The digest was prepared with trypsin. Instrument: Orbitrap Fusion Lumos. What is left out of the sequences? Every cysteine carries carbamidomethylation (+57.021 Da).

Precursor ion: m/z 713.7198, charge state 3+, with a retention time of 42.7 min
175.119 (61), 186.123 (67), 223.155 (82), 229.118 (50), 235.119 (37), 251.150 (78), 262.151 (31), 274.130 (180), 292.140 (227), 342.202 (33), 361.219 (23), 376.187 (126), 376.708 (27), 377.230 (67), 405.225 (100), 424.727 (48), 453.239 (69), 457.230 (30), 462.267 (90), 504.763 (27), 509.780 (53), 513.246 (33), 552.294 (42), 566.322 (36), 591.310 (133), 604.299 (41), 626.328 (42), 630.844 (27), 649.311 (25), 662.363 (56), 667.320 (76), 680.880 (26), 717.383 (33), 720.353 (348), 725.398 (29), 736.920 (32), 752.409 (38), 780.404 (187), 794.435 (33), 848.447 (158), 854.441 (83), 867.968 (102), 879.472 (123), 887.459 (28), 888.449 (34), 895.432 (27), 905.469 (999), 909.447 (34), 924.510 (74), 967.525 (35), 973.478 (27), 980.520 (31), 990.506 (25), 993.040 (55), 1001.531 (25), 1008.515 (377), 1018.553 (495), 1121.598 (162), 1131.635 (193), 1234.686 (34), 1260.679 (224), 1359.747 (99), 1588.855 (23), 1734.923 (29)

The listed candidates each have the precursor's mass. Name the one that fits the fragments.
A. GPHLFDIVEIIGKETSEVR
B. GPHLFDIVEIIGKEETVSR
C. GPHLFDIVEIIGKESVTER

(B)

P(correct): 99%
Assignments: y8 at 905.469, y9 at 1018.553, b9 at 1008.515, y6 at 720.353, b3 at 292.140, y11 at 1260.679, y10 at 1131.635, b7 at 780.404, b3-H2O at 274.130, b10 at 1121.598, y7 at 848.447, y5 at 591.310, int(LFD) at 376.187, b8 at 879.472, y15++ at 867.968, b4 at 405.225, y12 at 1359.747, y4 at 462.267, int(HL-CO) at 223.155, int(HL) at 251.150, b6 at 667.320, y16++ at 924.510, y8++ at 453.239, a4 at 377.230, int(GK) at 186.123, y1 at 175.119, y17+++ at 662.363, y17++ at 993.040, y9++ at 509.780, int(DI) at 229.118, y7++ at 424.727, b5 at 552.294, a7 at 752.409, int(PH) at 235.119, y10++ at 566.322, b11 at 1234.686, y8-NH3 at 888.449, int(HLFD) at 513.246, int(IVE) at 342.202, y14++ at 794.435, y13++ at 736.920, y2 at 262.151, a9 at 980.520, int(DIVE) at 457.230, y15 at 1734.923, y8-H2O at 887.459, b9++ at 504.763, y11++ at 630.844, y9-NH3 at 1001.531, b9-H2O at 990.506, b6-H2O at 649.311, y3 at 361.219